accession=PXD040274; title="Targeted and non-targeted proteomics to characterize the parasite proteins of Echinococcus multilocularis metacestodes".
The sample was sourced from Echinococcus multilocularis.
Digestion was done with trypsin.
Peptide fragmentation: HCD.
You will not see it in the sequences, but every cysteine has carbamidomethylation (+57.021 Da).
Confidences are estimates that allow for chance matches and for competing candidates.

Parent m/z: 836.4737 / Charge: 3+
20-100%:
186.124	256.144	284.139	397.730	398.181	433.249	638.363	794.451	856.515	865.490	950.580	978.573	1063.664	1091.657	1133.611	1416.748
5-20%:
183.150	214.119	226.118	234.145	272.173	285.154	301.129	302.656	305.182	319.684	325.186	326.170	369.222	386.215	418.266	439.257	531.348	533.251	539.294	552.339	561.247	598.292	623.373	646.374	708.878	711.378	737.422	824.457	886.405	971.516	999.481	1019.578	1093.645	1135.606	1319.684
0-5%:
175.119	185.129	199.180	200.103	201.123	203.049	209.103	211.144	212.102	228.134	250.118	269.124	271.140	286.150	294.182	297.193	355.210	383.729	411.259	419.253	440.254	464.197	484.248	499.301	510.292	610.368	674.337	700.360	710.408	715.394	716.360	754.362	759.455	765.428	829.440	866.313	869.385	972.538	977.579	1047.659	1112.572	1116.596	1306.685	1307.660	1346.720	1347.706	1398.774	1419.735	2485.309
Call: REPVGVVGAIIPWNYPLDLIASK
ID confidence: high
Precursor error: +1.8 ppm
Cleavages seen: 17 of 22
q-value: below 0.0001
Protein: Aldehyde dehydrogenase mitochondrial (EmuJ_000389100, A0A068Y3K4)
Location: 144-166
Taxon: Echinococcus multilocularis
Order taken from the database: R1-E2, P3-G5, P12-W13, S22-K23
Identified fragments:
- 183.15: internal IP-28
- 185.13: internal AI
- 201.12: y4-17^2+
- 211.14: internal IP
- 228.13: internal VGA
- 234.15: y2
- 256.14: internal PW-28
- 269.12: b2-17
- 284.14: internal PW
- 286.15: b2
- 301.13: internal WN
- 305.18: y3
- 319.68: b6^2+
- 326.17: internal EPV
- 355.21: a3
- 369.22: b7^2+
- 397.73: b8^2+
- 398.18: internal PWN
- 418.27: y4
- 433.25: b9^2+
- 439.26: internal PLDL
- 510.29: y9^2+
- 531.35: y5
- 539.29: b5
- 552.34: internal PLDLI
- 561.25: internal PWNY
- 610.37: a6
- 623.37: internal PLDLIA
- 638.36: b6
- 646.37: y6
- 700.36: y12-17^2+
- 708.88: y12^2+
- 759.46: y7
- 765.43: y13^2+
- 794.45: b8
- 856.52: y8
- 865.49: b9
- 950.58: a10
- 978.57: b10
- 1019.58: y9
- 1063.66: a11
- 1091.66: b11
- 1116.60: y10-17
- 1133.61: y10
- 1416.75: y12